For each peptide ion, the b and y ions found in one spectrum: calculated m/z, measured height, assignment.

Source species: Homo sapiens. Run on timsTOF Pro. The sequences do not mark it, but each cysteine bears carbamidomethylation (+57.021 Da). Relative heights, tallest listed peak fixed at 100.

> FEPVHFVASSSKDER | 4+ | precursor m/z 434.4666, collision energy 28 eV
304.162 | 39 y2
361.177 | 83 y6^2
419.188 | 65 y3
440.212 | 100 y8^2
547.283 | 29 y4
634.315 | 43 y5
721.348 | 55 y6
808.380 | 9 y7
879.417 | 35 y8
978.485 | 29 y9
1125.553 | 13 y10

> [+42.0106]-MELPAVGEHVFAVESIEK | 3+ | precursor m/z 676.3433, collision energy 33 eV
303.101 | 90 b2
672.843 | 82 y12^2
722.378 | 54 y13^2
757.896 | 100 y14^2
806.422 | 81 y15^2
862.965 | 95 y16^2
1158.615 | 22 y10

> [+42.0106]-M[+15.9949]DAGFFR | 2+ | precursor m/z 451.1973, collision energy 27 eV
305.080 | 20 b2
322.187 | 21 y2
469.256 | 10 y3
526.277 | 44 y4
597.314 | 31 y5
712.341 | 100 y6

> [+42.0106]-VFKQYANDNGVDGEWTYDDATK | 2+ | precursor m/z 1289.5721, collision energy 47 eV
417.250 | 69 b3
434.225 | 73 y4
545.308 | 47 b4
549.251 | 40 y5
708.372 | 64 b5
712.315 | 8 y6
779.409 | 100 b6
813.362 | 92 y7
893.452 | 64 b7
999.442 | 19 y8
1008.479 | 38 b8
1278.611 | 38 b11
1300.533 | 43 y11
1399.601 | 21 y12
1570.666 | 62 y14

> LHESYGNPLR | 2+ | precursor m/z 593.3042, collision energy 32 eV
251.150 | 100 b2
380.193 | 40 b3
467.225 | 54 b4
499.299 | 42 y4
556.320 | 59 y5
687.310 | 57 b6
719.383 | 49 y6
801.353 | 30 b7
806.416 | 87 y7
935.458 | 30 y8
1072.517 | 7 y9

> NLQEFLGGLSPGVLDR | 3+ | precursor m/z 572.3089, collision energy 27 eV
328.690 | 100 y6^2
356.193 | 70 b3
502.298 | 34 y4
559.320 | 48 y5
656.373 | 41 y6
743.405 | 58 y7
744.396 | 42 y14^2
745.388 | 36 b6
859.431 | 30 b8

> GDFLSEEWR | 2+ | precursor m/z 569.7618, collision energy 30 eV
320.124 | 18 b3
361.198 | 45 y2
619.283 | 28 y4
706.315 | 100 y5
819.400 | 51 y6
1081.495 | 20 y8

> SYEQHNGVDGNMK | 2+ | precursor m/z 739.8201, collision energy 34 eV
449.218 | 98 y4
564.245 | 85 y5
645.263 | 78 b5
834.377 | 100 y8
915.396 | 21 b8
971.436 | 66 y9
1099.495 | 45 y10

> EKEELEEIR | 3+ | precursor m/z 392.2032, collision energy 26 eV
288.203 | 73 y2
417.246 | 46 y3
516.230 | 20 b4
546.288 | 100 y4
659.372 | 37 y5
917.457 | 32 y7

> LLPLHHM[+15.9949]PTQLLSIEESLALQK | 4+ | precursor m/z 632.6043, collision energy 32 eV
275.171 | 33 y2
388.255 | 20 y3
459.293 | 66 y4
528.787 | 54 b9^2
572.377 | 32 y5
574.371 | 39 b5
592.816 | 100 b10^2
649.358 | 65 b11^2
659.409 | 23 y6
705.900 | 46 b12^2
711.430 | 21 b6
749.416 | 57 b13^2
788.451 | 33 y7
858.465 | 43 b7
870.479 | 28 b15^2
917.494 | 50 y8
935.001 | 30 b16^2
1056.566 | 33 b9
1117.610 | 38 y10
1184.625 | 25 b10
1230.694 | 37 y11

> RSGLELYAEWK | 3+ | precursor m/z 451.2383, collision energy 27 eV
272.148 | 9 b5^2
301.162 | 11 b3
333.192 | 8 y2
414.246 | 41 b4
462.235 | 9 y3
526.277 | 4 y8^2
533.272 | 33 y4
543.289 | 100 b5
656.373 | 39 b6
696.335 | 37 y5
809.419 | 13 y6
819.436 | 16 b7
938.462 | 8 y7

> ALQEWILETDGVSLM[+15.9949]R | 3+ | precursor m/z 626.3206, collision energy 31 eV
313.187 | 34 b3
322.154 | 20 y2
435.238 | 78 y3
442.230 | 99 b4
512.242 | 72 y9^2
522.270 | 48 y4
621.339 | 45 y5
625.326 | 44 y11^2
628.309 | 100 b5
678.360 | 40 y6
741.393 | 46 b6
793.387 | 66 y7
854.477 | 43 b7
894.435 | 56 y8
983.520 | 37 b8
1023.478 | 7 y9
1136.562 | 49 y10
1256.616 | 43 b11